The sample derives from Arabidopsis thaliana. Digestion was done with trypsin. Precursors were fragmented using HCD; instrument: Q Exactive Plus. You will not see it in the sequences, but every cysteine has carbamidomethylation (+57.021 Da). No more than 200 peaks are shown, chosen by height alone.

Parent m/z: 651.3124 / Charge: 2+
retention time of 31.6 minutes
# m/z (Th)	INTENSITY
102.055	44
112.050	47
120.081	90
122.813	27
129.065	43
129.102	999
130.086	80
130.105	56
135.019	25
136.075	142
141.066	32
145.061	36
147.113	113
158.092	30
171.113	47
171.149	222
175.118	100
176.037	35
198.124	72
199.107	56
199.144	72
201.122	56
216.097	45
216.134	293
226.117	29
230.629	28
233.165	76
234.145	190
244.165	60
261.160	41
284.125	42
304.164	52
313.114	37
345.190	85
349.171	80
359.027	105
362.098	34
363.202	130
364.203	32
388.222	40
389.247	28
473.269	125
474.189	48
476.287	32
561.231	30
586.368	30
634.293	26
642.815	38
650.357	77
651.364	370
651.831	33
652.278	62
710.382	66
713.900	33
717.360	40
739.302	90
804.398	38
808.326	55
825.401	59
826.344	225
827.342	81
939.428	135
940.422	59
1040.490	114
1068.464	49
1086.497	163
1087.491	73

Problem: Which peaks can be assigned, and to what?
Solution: 147.113 = y1 +K | 234.145 = y2 +S | 349.171 = y3 +D | 739.302 = y7 | 826.344 = y8 +S | 939.428 = y9 +L | 1086.497 = y10 +F | 216.134 = b2 +SK | 363.202 = b3 +F | 476.287 = b4 +L | 129.102 = y1-H2O | 130.086 = y1-NH3 | 808.326 = y8-H2O | 198.124 = b2-H2O | 199.107 = b2-NH3 | 345.190 = b3-H2O | 102.055 = imm. E | 120.081 = imm. F | 130.105 = y1-H2O isotope | 364.203 = b3 isotope | 827.342 = y8 isotope | 1087.491 = y10 isotope

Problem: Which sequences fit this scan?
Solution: SKFLSSSSEDSK (almost certain, 99%)